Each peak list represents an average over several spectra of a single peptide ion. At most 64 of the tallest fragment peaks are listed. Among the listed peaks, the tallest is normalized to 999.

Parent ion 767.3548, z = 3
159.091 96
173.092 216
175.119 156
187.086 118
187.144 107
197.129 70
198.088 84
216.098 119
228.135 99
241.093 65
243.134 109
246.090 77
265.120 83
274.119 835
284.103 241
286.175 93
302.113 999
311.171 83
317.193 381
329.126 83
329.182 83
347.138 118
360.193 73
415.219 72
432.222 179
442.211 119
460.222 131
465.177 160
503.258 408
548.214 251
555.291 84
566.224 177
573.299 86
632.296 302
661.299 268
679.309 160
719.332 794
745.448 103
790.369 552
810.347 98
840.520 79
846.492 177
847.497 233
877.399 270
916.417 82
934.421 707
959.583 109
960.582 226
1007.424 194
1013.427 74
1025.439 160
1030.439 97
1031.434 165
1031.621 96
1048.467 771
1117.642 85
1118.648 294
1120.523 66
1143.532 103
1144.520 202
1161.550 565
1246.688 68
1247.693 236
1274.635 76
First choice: DWYTLMN[Deamidated]TIINGSASEADAAR
Posterior probability: 85%
Other contenders: DWYTLMNTIIN[Deamidated]GSASEADAAR (10%)
Modifications: deamidation on N7
Molecular formula: C98H150N26O36S
Calculated mass: 2299.0427 Da
Bond coverage: 17 of 20
Protein: Stringent starvation protein A (sspA, P0ACA3)
Species: Escherichia coli
Residues the ladder does not order: D1-W2, N7-T8
Peak identities under the best match: {"159.09": "imm W", "175.12": "y1+", "198.09": "int GSA-H2O", "216.10": "int GSA", "228.14": "int IN", "265.12": "int YT", "274.12": "a2+", "284.10": "b2-H2O+", "302.11": "b2+", "317.19": "y3+", "432.22": "y4+", "465.18": "b3+", "503.26": "y5+", "548.21": "b4-H2O+", "566.22": "b4+", "632.30": "y6+", "661.30": "b5-H2O+", "679.31": "b5+", "719.33": "y7+", "790.37": "y8+", "810.35": "b6+", "877.40": "y9+", "916.42": "y10-H2O+", "934.42": "y10+", "1031.43": "y11-NH3+", "1048.47": "y11+", "1143.53": "y12-H2O+", "1144.52": "y12-NH3+", "1161.55": "y12+", "1274.64": "y13+"}

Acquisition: Sample organism: Escherichia coli. MS/MS fragmentation: HCD.